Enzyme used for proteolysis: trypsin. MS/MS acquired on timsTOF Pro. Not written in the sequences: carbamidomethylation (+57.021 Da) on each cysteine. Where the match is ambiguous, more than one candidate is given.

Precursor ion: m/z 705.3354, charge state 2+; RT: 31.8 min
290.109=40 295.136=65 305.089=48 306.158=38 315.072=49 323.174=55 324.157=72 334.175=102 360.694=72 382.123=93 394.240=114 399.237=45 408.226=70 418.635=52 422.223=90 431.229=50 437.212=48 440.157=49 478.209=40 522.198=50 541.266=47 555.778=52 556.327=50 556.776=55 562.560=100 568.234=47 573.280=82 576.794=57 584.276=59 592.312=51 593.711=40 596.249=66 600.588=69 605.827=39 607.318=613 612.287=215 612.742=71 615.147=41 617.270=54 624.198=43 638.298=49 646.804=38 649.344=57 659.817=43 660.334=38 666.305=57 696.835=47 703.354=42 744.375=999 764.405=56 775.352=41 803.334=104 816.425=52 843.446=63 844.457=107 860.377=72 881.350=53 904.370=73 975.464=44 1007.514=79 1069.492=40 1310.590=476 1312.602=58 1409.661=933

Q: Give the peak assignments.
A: y3 = 437.212 | y5 = 607.318 | y6 = 744.375 | y7 = 843.446 | y7^2 = 422.223 | y10^2 = 612.287 | y11 = 1310.590 | b8 = 860.377 | precursor = 1409.661 | int. SGC = 305.089

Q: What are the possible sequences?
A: VSGCYVHGLFDR
Conf.: 99%

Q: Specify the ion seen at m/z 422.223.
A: m/z 422.223 is y7^2: the last 7 residues (VHGLFDR), charge 2+.

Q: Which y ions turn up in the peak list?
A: y3, y5, y6, y7, y10 and y11.

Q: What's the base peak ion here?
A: The identity of the m/z 744.375 peak is y6: the last 6 residues (HGLFDR), charge 1+.

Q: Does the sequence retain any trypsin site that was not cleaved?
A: No missed sites.